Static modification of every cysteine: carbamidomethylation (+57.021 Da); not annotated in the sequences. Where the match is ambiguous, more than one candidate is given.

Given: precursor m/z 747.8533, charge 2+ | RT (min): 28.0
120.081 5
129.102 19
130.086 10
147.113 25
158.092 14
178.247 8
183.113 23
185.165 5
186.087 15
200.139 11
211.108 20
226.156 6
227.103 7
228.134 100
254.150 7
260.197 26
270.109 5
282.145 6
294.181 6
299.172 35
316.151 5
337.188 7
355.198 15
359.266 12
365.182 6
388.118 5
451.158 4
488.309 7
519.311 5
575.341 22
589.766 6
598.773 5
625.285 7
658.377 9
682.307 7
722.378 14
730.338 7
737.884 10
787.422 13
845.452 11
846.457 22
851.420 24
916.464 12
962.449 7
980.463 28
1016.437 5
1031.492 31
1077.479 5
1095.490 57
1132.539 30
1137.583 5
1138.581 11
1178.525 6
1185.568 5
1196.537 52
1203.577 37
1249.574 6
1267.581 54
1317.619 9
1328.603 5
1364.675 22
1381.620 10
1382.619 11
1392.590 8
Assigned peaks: 147.113 -> y(1) +K | 260.197 -> y(2) +L | 359.266 -> y(3) +V | 488.309 -> y(4) +E | 575.341 -> y(5) +S | 722.378 -> y(6) +M[Oxidation] | 851.420 -> y(7) +E | 980.463 -> y(8) +E | 1095.490 -> y(9) +D | 1196.537 -> y(10) +T | 598.773 -> y(10)++ | 1267.581 -> y(11) +A | 1381.620 -> y(12) +N | 228.134 -> b(2) +IN | 299.172 -> b(3) +A | 129.102 -> y(1)-H2O | 130.086 -> y(1)-NH3 | 658.377 -> y(6)-CH4SO | 787.422 -> y(7)-CH4SO | 916.464 -> y(8)-CH4SO | 962.449 -> y(8)-H2O | 1031.492 -> y(9)-CH4SO | 1077.479 -> y(9)-H2O | 1132.539 -> y(10)-CH4SO | 1178.525 -> y(10)-H2O | 589.766 -> y(10)-H2O++ | 1203.577 -> y(11)-CH4SO | 1249.574 -> y(11)-H2O | 625.285 -> y(11)-H2O++ | 1317.619 -> y(12)-CH4SO | 682.307 -> y(12)-H2O++ | 211.108 -> b(2)-NH3 | 282.145 -> b(3)-NH3 | 200.139 -> a(2) | 158.092 -> internal NA-CO | 186.087 -> internal NA | 316.151 -> internal SEV | 1382.619 -> y(12) 13C
Leading candidate: INATDEEM[Oxidation]SEVLK, probability 99%
Modifications: oxidation on M8
Formula: C61H103N15O26S
Calculated mass: 1493.6919 Da
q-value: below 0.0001
Stretches of unproven order: none

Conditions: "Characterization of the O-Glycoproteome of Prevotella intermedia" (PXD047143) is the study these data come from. The specimen is from Prevotella intermedia ATCC 25611 = DSM 20706. Conditions of this sample: strain: ATCC 25611. Digestion enzyme: trypsin. Recorded on Orbitrap Fusion Lumos.